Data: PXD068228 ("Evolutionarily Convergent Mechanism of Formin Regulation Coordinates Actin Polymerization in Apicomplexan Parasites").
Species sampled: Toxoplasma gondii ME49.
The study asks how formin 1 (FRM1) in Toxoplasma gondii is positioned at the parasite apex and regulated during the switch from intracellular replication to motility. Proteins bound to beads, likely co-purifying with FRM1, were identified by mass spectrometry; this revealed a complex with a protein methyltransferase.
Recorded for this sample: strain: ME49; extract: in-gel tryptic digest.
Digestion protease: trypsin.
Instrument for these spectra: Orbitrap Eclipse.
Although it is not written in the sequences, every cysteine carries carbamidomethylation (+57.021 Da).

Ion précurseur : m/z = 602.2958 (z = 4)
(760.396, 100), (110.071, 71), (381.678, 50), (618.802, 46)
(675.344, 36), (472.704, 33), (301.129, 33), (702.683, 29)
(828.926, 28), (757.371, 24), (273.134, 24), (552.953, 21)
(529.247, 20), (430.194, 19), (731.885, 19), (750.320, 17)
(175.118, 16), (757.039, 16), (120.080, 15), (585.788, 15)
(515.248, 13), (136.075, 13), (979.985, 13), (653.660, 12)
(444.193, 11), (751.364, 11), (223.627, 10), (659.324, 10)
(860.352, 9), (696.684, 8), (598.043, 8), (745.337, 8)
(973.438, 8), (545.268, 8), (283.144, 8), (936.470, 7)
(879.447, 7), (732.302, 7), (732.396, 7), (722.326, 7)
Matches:
#1 HYFSNTHGLIFVIDSNDRDR	0.99
PTMs: none | Chemical formula: C106H156N32O33 | Monoisotopic mass: 2405.1513 Da | Error: +1.2 ppm | Bond coverage: 14 of 19 | Protein's organism: Toxoplasma gondii | Neutral mass: 2405.154 Da
Marked peaks:
760.40 → y13²⁺
110.07 → imm H
381.68 → y6²⁺
618.80 → y10²⁺
675.34 → y11²⁺
472.70 → b8²⁺
301.13 → b2
702.68 → y18³⁺
828.93 → y14²⁺
757.37 → y19³⁺+i
273.13 → a2
552.95 → y14³⁺
529.25 → b9²⁺
430.19 → IDSN internal
731.89 → y12²⁺
750.32 → b6
175.12 → y1
757.04 → y19³⁺
120.08 → imm F
585.79 → b10²⁺
136.08 → imm Y
979.99 → y17²⁺
653.66 → y17³⁺
444.19 → b7²⁺
223.63 → y3²⁺
659.32 → b11²⁺
860.35 → y7-NH3
598.04 → p-NH3⁴⁺
973.44 → y8-NH3
545.27 → y9²⁺
936.47 → y16²⁺
879.45 → y15²⁺
732.30 → b6-H2O
722.33 → a6